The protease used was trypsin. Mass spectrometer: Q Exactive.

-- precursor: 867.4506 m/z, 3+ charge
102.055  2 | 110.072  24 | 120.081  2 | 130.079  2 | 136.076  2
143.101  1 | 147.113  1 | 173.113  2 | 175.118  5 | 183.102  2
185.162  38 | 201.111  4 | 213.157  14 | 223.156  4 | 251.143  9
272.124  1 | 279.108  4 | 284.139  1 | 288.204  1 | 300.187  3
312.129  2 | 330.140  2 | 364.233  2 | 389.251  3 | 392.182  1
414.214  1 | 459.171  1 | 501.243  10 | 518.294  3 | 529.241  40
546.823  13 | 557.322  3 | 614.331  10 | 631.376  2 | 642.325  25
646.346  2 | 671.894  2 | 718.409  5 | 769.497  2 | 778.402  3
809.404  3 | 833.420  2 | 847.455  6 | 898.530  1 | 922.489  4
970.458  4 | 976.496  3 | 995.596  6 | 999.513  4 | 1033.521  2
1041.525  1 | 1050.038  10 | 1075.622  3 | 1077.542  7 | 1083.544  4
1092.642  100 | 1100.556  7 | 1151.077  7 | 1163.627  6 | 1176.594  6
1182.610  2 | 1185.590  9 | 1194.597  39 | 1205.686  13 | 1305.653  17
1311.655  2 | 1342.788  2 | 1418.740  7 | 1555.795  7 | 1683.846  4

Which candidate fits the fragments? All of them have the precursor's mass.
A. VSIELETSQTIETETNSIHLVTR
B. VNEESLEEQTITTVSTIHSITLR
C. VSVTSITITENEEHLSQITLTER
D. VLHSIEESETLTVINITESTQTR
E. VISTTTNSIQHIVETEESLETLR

The answer is E.

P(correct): 99%
Fragment matches:
| m/z | ion |
|---|---|
| 175.118 | y1 |
| 288.204 | y2 |
| 389.251 | y3 |
| 518.294 | y4 |
| 631.376 | y5 |
| 718.409 | y6 |
| 847.455 | y7 |
| 976.496 | y8 |
| 1077.542 | y9 |
| 1305.653 | y11 |
| 1418.740 | y12 |
| 1555.795 | y13 |
| 778.402 | y13++ |
| 1683.846 | y14 |
| 999.513 | y17++ |
| 1050.038 | y18++ |
| 1100.556 | y19++ |
| 1151.077 | y20++ |
| 1194.597 | y21++ |
| 213.157 | b2 |
| 1182.610 | b11 |
| 833.420 | y14-H2O++ |
| 1041.525 | y18-NH3++ |
| 1185.590 | y21-H2O++ |
| 1033.521 | b19-NH3++ |
| 185.162 | a2 |
| 102.055 | E immonium |
| 110.072 | H immonium |
Likely also present: DYLHLPPEIVPATLR, 2+, precursor 867.48. Ions: b3 392.182, b4 529.241, b5 642.325, y7 769.497, y8 898.530, y10 1092.642, y12 1342.788